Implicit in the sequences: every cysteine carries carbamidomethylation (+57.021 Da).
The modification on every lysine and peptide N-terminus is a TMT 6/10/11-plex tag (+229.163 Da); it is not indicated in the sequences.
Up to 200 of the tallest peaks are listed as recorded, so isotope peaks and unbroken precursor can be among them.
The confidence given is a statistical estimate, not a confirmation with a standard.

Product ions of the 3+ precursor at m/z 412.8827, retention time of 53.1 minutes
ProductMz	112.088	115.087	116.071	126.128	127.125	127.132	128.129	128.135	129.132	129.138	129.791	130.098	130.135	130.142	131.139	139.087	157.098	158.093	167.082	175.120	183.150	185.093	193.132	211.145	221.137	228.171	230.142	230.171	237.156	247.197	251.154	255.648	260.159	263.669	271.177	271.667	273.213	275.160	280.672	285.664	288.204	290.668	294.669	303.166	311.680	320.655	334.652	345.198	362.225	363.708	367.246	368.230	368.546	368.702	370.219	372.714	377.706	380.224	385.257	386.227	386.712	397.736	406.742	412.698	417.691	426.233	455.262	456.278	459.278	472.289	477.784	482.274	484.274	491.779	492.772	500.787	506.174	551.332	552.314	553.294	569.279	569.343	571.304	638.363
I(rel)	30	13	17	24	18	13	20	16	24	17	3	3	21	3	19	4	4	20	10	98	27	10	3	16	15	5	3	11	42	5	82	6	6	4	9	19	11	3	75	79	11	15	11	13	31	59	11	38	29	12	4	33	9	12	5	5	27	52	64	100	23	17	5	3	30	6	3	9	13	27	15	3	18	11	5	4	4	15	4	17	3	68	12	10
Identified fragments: 175.120 y1; 288.204 y2; 385.257 y3; 193.132 y3++; 472.289 y4; 569.343 y5; 345.198 b1; 251.154 b2++; 334.652 b3++; 158.093 y1-NH3; 271.177 y2-NH3; 367.246 y3-H2O; 368.230 y3-NH3; 455.262 y4-NH3; 551.332 y5-H2O; 552.314 y5-NH3; 638.363 y6-H3PO4; 397.736 y7-H3PO4++; 484.274 b2-NH3; 285.664 b3-H3PO4++; 377.706 b5-H3PO4++; 417.691 b5-H2O++; 426.233 b6-H3PO4++; 380.224 parent-H3PO4+++; 157.098 int PS-CO; 167.082 int PS-H2O; 183.150 int PL-CO; 185.093 int PS; 211.145 int PL; 112.088 R-NH3 immonium; 230.171 whole tag; 126.128 reporter; 127.125 reporter; 127.132 reporter; 128.129 reporter; 128.135 reporter; 129.132 reporter; 129.138 reporter; 130.135 reporter; 130.142 reporter; 131.139 reporter
Putative peptide: DRS[Phospho]PSPLR
Confidence in the match: 0.99
PTMs: phosphorylation on S3 | Calculated monoisotopic mass: 1235.6226 Da | Error: +2.9 ppm | Explained intensity: 60% | Source protein: Calcium-regulated heat stable protein 1 (Carhsp1, Q9CR86) | Protein positions: 29-36 | Taxon: Mus musculus

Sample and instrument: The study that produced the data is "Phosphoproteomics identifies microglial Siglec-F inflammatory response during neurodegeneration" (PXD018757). Sample source (organism): Mus musculus. Conditions of this sample: method: TMT labelled, phosphopeptide enrichment, LC-MS/MS. The digestion used trypsin. Fragment ions were generated by HCD.